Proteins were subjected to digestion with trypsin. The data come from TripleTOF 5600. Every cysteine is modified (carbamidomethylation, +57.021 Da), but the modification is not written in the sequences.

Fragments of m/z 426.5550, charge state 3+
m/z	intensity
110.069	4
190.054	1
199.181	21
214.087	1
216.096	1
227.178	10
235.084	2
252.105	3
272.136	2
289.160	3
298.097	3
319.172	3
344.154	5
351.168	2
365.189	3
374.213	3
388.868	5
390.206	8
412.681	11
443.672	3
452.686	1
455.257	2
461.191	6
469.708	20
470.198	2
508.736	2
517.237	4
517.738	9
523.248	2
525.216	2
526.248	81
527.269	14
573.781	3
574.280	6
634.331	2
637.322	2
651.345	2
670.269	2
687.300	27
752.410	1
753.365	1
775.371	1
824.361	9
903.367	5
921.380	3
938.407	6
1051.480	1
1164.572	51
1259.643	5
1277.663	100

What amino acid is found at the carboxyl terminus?
The residue is arginine (R).

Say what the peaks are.
110.069 immonium H, 199.181 a_2, 227.178 b_2, 272.136 y_2-NH3, 289.160 y_2, 298.097 HC internal, 344.154 y_5²⁺, 351.168 y_8³⁺, 390.206 y_3, 412.681 y_6²⁺, 461.191 y_7-NH3²⁺, 469.708 y_7²⁺, 517.237 y_8-H2O²⁺, 517.738 y_8-NH3²⁺, 526.248 y_8²⁺, 527.269 y_4, 573.781 y_9-H2O²⁺, 574.280 y_9-NH3²⁺, 670.269 y_5-NH3, 687.300 y_5, 824.361 y_6, 921.380 y_7-NH3, 938.407 y_7, 1051.480 y_8, 1164.572 y_9, 1277.663 p

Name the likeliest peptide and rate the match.
- ILINHCHTNR, very high, 99%